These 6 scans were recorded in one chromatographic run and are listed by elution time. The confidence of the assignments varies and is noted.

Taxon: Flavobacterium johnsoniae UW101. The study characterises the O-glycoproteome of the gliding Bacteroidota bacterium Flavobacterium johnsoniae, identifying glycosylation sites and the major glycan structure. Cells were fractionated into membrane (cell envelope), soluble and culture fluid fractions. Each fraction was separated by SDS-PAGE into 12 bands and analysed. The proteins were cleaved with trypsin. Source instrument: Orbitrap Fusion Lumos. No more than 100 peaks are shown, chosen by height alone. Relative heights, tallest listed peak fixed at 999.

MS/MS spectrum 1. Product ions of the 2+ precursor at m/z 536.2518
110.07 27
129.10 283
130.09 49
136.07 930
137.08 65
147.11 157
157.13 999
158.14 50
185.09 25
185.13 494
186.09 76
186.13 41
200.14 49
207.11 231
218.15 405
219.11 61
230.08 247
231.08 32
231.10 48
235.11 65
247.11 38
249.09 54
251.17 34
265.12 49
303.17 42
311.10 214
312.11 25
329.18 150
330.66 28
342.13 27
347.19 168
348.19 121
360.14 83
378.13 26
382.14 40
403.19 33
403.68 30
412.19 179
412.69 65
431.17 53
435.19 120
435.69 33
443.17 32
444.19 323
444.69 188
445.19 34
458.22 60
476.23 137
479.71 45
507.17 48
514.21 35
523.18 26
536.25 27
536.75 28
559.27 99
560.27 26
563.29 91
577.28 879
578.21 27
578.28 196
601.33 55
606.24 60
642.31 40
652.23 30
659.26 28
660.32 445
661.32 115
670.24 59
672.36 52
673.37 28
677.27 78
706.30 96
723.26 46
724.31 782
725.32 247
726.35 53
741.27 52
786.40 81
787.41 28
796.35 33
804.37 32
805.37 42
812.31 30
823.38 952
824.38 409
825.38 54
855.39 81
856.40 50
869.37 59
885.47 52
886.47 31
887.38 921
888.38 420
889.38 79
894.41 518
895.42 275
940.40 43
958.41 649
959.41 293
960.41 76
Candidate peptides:
1. LAYM[+15.9949]TEEAK (99%)
Peak assignments: 129.10 (y1-H2O); 130.09 (y1-NH3); 136.07 (imm(Y)); 137.08 (imm(Y) M+1); 147.11 (y1); 157.13 (a2); 158.14 (a2 M+1); 185.13 (b2); 186.13 (b2 M+1); 200.14 (y2-H2O); 207.11 (AY-CO internal); 218.15 (y2); 231.10 (TE internal); 235.11 (AY internal); 249.09 (M[+15.9949]T internal); 311.10 (YM[+15.9949] internal); 312.11 (YM[+15.9949] internal M+1); 329.18 (y3-H2O); 342.13 (TEE-H2O internal); 347.19 (y3); 360.14 (TEE internal); 378.13 (M[+15.9949]TE internal); 382.14 (AYM[+15.9949] internal); 412.19 (y7-CH4SO++); 412.69 (y7-CH4SO++ M+1); 431.17 (TEEA internal); 435.19 (y7-H2O++); 435.69 (y7-H2O++ M+1); 444.19 (y7++); 444.69 (y7++ M+1); 445.19 (y7++ M+2); 458.22 (y4-H2O); 476.23 (y4); 479.71 (y8++); 507.17 (M[+15.9949]TEE internal); 536.25 (parent++); 536.75 (parent++ M+1); 559.27 (y5-H2O); 560.27 (y5-H2O M+1); 577.28 (y5); 578.28 (y5 M+1); 660.32 (y6-CH4SO); 661.32 (b6-CH4SO); 706.30 (y6-H2O); 724.31 (y6); 725.32 (y6 M+1); 823.38 (y7-CH4SO); 824.38 (y7-CH4SO M+1); 825.38 (y7-CH4SO M+2); 869.37 (y7-H2O); 887.38 (y7); 888.38 (y7 M+1); 889.38 (y7 M+2); 894.41 (y8-CH4SO); 895.42 (y8-CH4SO M+1); 940.40 (y8-H2O); 958.41 (y8); 959.41 (y8 M+1); 960.41 (y8 M+2)
Apparently also in the isolation window: ANVNAEVTPR, charge 2, m/z 535.78; its peaks: 186.09 (b2); 601.33 (y5); 672.36 (y6); 786.40 (y7); 885.47 (y8)

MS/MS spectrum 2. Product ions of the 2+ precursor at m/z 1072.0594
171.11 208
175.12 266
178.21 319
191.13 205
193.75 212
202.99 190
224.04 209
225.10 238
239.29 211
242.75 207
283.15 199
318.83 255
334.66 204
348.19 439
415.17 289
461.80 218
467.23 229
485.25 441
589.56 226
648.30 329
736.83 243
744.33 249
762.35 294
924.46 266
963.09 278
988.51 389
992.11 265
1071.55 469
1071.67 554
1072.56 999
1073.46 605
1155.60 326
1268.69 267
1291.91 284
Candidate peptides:
1. KLAVESNYHILINYHSNK (90%)
Peak assignments: 348.19 (y3); 415.17 (NYH internal); 467.23 (y4-H2O); 485.25 (y4); 648.30 (y5); 744.33 (y6-H2O); 762.35 (y6); 988.51 (y8); 1155.60 (b10); 1268.69 (b11)

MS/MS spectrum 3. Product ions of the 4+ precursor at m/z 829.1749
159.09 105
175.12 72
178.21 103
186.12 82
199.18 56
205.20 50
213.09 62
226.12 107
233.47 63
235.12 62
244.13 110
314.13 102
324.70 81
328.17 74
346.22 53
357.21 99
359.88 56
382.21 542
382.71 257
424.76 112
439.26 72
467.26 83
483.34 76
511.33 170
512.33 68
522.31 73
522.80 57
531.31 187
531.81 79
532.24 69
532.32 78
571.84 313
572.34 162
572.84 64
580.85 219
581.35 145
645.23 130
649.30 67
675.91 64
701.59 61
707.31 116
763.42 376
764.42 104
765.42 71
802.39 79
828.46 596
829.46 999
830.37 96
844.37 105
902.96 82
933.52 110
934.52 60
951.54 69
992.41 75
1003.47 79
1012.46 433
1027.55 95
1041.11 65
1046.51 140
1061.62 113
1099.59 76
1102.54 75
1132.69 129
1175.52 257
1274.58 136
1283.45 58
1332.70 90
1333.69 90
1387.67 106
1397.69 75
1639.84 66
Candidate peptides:
1. RAGLLHDIGKVPDTESDLPHALLGM[+15.9949]QWAEK (60%)
Peak assignments: 159.09 (imm(W)); 314.13 (PDT internal); 324.70 (b6++); 382.21 (b7++); 382.71 (b7++ M+1); 467.26 (b9++); 483.34 (a5); 511.33 (b5); 512.33 (b5 M+1); 522.31 (b10-H2O++); 522.80 (b10-NH3++); 531.31 (b10++); 531.81 (b10++ M+1); 532.32 (PHALL internal); 571.84 (b11-H2O++); 572.34 (b11-H2O++ M+1); 572.84 (b11-H2O++ M+2); 580.85 (b11++); 581.35 (b11++ M+1); 645.23 (PDTESD internal); 763.42 (b7); 764.42 (b7 M+1); 765.42 (b7 M+2); 902.96 (b17++); 933.52 (b9); 934.52 (b9 M+1); 1027.55 (y9-CH4SO); 1061.62 (b10); 1332.70 (y12-CH4SO)

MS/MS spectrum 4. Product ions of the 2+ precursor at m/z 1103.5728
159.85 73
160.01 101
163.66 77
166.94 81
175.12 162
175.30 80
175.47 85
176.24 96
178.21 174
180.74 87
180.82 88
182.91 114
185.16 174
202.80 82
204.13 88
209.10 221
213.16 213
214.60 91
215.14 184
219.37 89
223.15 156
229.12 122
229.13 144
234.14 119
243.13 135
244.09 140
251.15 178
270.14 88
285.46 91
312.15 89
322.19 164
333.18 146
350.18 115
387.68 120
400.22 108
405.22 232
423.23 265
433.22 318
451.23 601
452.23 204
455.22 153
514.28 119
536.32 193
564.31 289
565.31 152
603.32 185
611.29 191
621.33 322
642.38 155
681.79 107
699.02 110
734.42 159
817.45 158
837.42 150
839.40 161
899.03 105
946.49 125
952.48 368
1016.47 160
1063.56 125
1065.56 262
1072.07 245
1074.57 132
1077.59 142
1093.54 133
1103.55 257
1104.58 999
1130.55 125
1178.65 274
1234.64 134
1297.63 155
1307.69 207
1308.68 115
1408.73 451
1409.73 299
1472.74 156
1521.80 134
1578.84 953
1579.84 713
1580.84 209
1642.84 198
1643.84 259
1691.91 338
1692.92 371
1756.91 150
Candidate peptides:
1. EIAHLGLTELILVESM[+15.9949]HER (90%)
Peak assignments: 175.12 (y1); 215.14 (a2); 243.13 (b2); 322.19 (IAH internal); 423.23 (a4); 433.22 (b4-H2O); 451.23 (b4); 452.23 (b4 M+1); 536.32 (a5); 564.31 (b5); 565.31 (b5 M+1); 603.32 (b6-H2O); 611.29 (y5-CH4SO); 621.33 (b6); 734.42 (b7); 817.45 (b8-H2O); 839.40 (y7-CH4SO); 946.49 (b9-H2O); 952.48 (y8-CH4SO); 1016.47 (y8); 1065.56 (y9-CH4SO); 1077.59 (b10); 1178.65 (y10-CH4SO); 1307.69 (y11-CH4SO); 1308.68 (y11-CH4SO M+1); 1408.73 (y12-CH4SO); 1409.73 (y12-CH4SO M+1); 1472.74 (y12); 1578.84 (y14-CH4SO); 1579.84 (y14-CH4SO M+1); 1580.84 (y14-CH4SO M+2); 1642.84 (y14); 1643.84 (y14 M+1)

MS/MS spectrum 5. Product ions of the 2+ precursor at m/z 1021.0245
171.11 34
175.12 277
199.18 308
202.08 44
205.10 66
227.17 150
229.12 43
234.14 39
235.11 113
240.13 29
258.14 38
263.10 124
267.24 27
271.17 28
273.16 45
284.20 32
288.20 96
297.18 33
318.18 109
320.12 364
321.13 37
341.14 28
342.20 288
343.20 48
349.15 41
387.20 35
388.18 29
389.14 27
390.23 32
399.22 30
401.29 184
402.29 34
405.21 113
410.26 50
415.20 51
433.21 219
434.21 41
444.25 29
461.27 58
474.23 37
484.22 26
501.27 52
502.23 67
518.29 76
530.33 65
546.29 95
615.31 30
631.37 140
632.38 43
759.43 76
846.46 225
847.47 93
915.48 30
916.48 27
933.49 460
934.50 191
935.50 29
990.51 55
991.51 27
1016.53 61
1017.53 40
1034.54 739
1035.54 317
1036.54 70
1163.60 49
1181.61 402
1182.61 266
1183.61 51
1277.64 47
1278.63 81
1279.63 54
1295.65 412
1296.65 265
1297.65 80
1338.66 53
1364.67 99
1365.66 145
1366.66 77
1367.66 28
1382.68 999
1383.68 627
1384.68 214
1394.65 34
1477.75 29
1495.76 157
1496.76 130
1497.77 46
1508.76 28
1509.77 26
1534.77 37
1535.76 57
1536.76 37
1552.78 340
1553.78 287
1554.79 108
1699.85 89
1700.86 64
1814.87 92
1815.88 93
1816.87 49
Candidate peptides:
1. ILDFGLSNFTSSQTELIR (99%)
Peak assignments: 171.11 (GL internal); 175.12 (y1); 199.18 (a2); 202.08 (SN internal); 205.10 (FG internal); 227.17 (b2); 229.12 (LD internal); 235.11 (DF-CO internal); 240.13 (GLS-H2O internal); 258.14 (GLS internal); 263.10 (DF internal); 271.17 (y2-NH3); 288.20 (y2); 318.18 (FGL internal); 320.12 (DFG internal); 321.13 (DFG internal M+1); 342.20 (b3); 343.20 (b3 M+1); 349.15 (SNF internal); 401.29 (y3); 402.29 (y3 M+1); 405.21 (FGLS internal); 433.21 (LDFG internal); 434.21 (LDFG internal M+1); 518.29 (a5); 530.33 (y4); 546.29 (b5); 631.37 (y5); 632.38 (y5 M+1); 759.43 (y6); 846.46 (y7); 847.47 (y7 M+1); 915.48 (y8-H2O); 916.48 (y8-H2O M+1); 933.49 (y8); 934.50 (y8 M+1); 935.50 (y8 M+2); 1016.53 (y9-H2O); 1017.53 (y9-H2O M+1); 1034.54 (y9); 1035.54 (y9 M+1); 1036.54 (y9 M+2); 1163.60 (y10-H2O); 1181.61 (y10); 1182.61 (y10 M+1); 1183.61 (y10 M+2); 1277.64 (y11-H2O); 1278.63 (y11-NH3); 1279.63 (y11-NH3 M+1); 1295.65 (y11); 1296.65 (y11 M+1); 1297.65 (y11 M+2); 1364.67 (y12-H2O); 1365.66 (y12-NH3); 1366.66 (y12-NH3 M+1); 1367.66 (y12-NH3 M+2); 1382.68 (y12); 1383.68 (y12 M+1); 1384.68 (y12 M+2); 1477.75 (y13-H2O); 1495.76 (y13); 1496.76 (y13 M+1); 1497.77 (y13 M+2); 1534.77 (y14-H2O); 1535.76 (y14-NH3); 1536.76 (y14-NH3 M+1); 1552.78 (y14); 1553.78 (y14 M+1); 1554.79 (y14 M+2); 1699.85 (y15); 1700.86 (y15 M+1); 1814.87 (y16); 1815.88 (y16 M+1); 1816.87 (y16 M+2)

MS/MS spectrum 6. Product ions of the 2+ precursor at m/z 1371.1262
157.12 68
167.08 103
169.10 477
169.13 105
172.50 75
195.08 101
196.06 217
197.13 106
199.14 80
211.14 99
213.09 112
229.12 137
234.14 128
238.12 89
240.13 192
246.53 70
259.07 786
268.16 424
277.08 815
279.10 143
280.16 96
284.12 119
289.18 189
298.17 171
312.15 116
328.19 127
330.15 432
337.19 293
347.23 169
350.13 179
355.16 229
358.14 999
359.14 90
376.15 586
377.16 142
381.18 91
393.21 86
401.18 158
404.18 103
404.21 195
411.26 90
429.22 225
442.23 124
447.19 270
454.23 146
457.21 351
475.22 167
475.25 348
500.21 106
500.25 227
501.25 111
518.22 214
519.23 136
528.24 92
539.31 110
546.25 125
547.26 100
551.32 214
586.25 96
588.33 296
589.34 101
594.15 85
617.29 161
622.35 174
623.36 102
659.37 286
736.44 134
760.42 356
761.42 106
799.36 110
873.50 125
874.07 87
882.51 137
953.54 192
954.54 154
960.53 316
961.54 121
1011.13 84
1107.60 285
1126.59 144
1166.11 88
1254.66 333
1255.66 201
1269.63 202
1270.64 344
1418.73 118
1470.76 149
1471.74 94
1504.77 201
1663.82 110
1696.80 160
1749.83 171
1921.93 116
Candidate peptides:
1. EM[+15.9949]VVESDWSSASYFFSLTALADAAK (99%)
Peak assignments: 199.14 (VV internal); 213.09 (b2-CH4SO); 229.12 (VE internal); 259.07 (b2-H2O); 277.08 (b2); 289.18 (y3); 312.15 (b3-CH4SO); 328.19 (VVE internal); 358.14 (b3-H2O); 359.14 (b3-H2O M+1); 376.15 (b3); 377.16 (b3 M+1); 404.21 (y4); 457.21 (b4-H2O); 475.22 (b4); 475.25 (y5); 586.25 (b5-H2O); 588.33 (y6); 589.34 (y6 M+1); 659.37 (y7); 760.42 (y8); 761.42 (y8 M+1); 873.50 (y9); 960.53 (y10); 961.54 (y10 M+1); 1107.60 (y11); 1254.66 (y12); 1255.66 (y12 M+1); 1504.77 (y14)
Apparently also in the isolation window: YDAPAVPVTIQDTVGSGDAFLAGFLSK, charge 2, m/z 1370.19; its peaks: 234.14 (y2); 279.10 (b2); 347.23 (y3); 350.13 (b3); 447.19 (b4); 518.22 (b5); 551.32 (y5); 617.29 (b6); 622.35 (y6); 882.51 (y8); 953.54 (y9)